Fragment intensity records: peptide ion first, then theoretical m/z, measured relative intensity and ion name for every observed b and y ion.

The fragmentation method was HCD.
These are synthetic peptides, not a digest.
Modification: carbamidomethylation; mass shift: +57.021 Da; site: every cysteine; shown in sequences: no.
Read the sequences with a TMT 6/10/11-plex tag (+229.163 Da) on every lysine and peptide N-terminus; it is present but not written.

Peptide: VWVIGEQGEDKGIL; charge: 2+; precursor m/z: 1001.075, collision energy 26
329.239(61) b1
515.318(42) b2
614.386(66) b3
659.465(70) y4
694.385(6) y11 2+
727.470(55) b4
774.492(12) y5
784.492(7) b5
836.959(14) y13 2+
850.475(30) b11 2+
878.985(18) b12 2+
913.534(22) b6
935.527(100) b13 2+
960.556(22) y7
1041.593(10) b7
1088.615(14) y8
1217.657(7) y9
1227.657(5) b9
1274.679(38) y10
1342.684(28) b10
1387.763(20) y11
1486.831(6) y12
1672.911(6) y13

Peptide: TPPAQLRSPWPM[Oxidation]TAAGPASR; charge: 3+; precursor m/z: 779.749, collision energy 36
175.119(32) y1
331.218(100) b1
487.262(9) y5
487.740(9) y10 2+
497.306(27) b7 2+
540.822(14) b8 2+
558.299(9) y6
596.361(9) b4
629.337(27) y7
682.388(23) b10 2+
724.419(18) b5
730.384(18) y8
804.432(14) b12 2+
837.503(5) b6
954.504(9) b16 2+
955.489(9) y18 2+
974.472(14) y10
1004.015(41) y19 2+
1038.549(5) b18 2+
1257.604(9) y12

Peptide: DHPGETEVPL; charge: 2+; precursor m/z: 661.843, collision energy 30
229.155(95) y2
328.223(3) y3
345.197(4) b1
383.190(10) b5 2+
433.714(12) b6 2+
482.256(29) b2
498.235(100) b7 2+
547.769(37) b8 2+
596.296(2) b9 2+
636.330(1) b4
765.373(4) b5
866.421(1) b6
995.463(21) b7
1094.532(30) b8

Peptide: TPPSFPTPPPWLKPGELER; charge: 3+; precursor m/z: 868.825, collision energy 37
175.119(27) y1
304.162(4) y2
331.218(81) b1
417.246(12) y3
428.271(2) b2
529.314(5) y7 2+
546.288(1) y4
585.856(5) y8 2+
603.310(3) y5
612.355(36) b4
678.896(5) y9 2+
700.362(47) y6
727.422(42) y10 2+
759.424(92) b5
775.948(78) y11 2+
824.475(100) y12 2+
856.477(4) b6
874.998(4) y13 2+
923.525(9) y14 2+
953.056(4) b13 2+
957.524(34) b7
997.059(2) y15 2+
1040.575(4) y16 2+
1057.620(11) y7
1089.101(3) y17 2+
1137.628(17) y18 2+
1170.704(8) y8
1215.677(1) b18 2+
1356.784(7) y9
1453.836(29) y10
1550.889(27) y11
1647.942(17) y12
1748.990(2) y13
1846.042(4) y14

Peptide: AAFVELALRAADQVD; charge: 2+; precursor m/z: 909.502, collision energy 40
134.045(5) y1
301.207(78) b1
372.244(60) b2
519.313(58) b3
600.869(11) b9 2+
618.381(35) b4
636.387(6) b10 2+
671.906(9) b11 2+
729.419(100) b12 2+
747.424(96) b5
793.449(11) b13 2+
860.508(36) b6
931.545(39) b7
958.495(11) y9
1044.629(12) b8
1071.579(20) y10
1200.622(14) y11
1299.690(15) y12
1446.759(12) y13
1517.796(11) y14

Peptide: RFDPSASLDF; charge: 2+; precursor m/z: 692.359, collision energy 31
166.086(10) y1
281.113(15) y2
386.271(4) b1
416.729(5) b5 2+
452.248(7) b6 2+
495.764(32) b7 2+
533.340(1) b2
552.306(15) b8 2+
609.819(96) b9 2+
648.367(100) b3
736.351(24) y7
832.451(3) b5
903.489(6) b6
990.521(13) b7
1103.605(5) b8
1218.632(5) b9

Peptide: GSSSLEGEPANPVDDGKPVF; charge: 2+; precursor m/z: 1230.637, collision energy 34
265.155(1) y2
287.192(4) b1
362.207(5) y3
374.224(6) b2
461.256(7) b3
548.288(17) b4
661.372(17) b5
719.465(5) y4
776.487(64) y5
790.414(42) b6
847.436(18) b7
891.514(26) y6
976.478(100) b8
1006.541(14) y7
1050.036(51) b17 2+
1073.531(5) b9
1098.563(4) b18 2+
1105.609(3) y8
1144.568(14) b10
1148.097(12) b19 2+
1202.662(35) y9
1258.611(39) b11
1316.705(8) y10
1355.664(1) b12
1387.742(2) y11
1454.732(5) b13
1484.795(29) y12
1569.759(13) b14
1613.837(2) y13
1670.859(7) y14
1684.786(17) b15
1741.808(2) b16
1799.901(2) y15

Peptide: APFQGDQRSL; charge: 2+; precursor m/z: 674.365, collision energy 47
132.102(8) y1
219.134(15) y2
301.207(100) b1
375.235(9) y3
398.260(14) b2
503.294(74) y4
545.328(18) b3
618.321(2) y5
675.342(3) y6
730.409(3) b5
803.401(2) y7
845.435(7) b6
950.469(2) y8
973.494(1) b7
1047.522(7) y9

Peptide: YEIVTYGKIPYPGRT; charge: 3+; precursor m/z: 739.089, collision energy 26
393.234(7) b1
430.241(13) y4
522.276(10) b2
580.853(6) y8 2+
609.364(4) y9 2+
635.360(10) b3
690.357(42) y6
690.896(8) y10 2+
706.913(36) b8 2+
734.429(12) b4
741.419(18) y11 2+
763.455(100) b9 2+
790.954(13) y12 2+
803.441(6) y7
835.476(5) b5
847.496(17) y13 2+
893.513(34) b11 2+
912.017(11) y14 2+

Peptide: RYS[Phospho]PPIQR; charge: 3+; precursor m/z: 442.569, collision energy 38
175.119(88) y1
193.639(91) b1 2+
257.161(10) y4 2+
275.171(14) b2 2+
303.178(13) y2
305.687(12) y5 2+
386.271(18) b1
513.314(100) y4
610.367(85) y5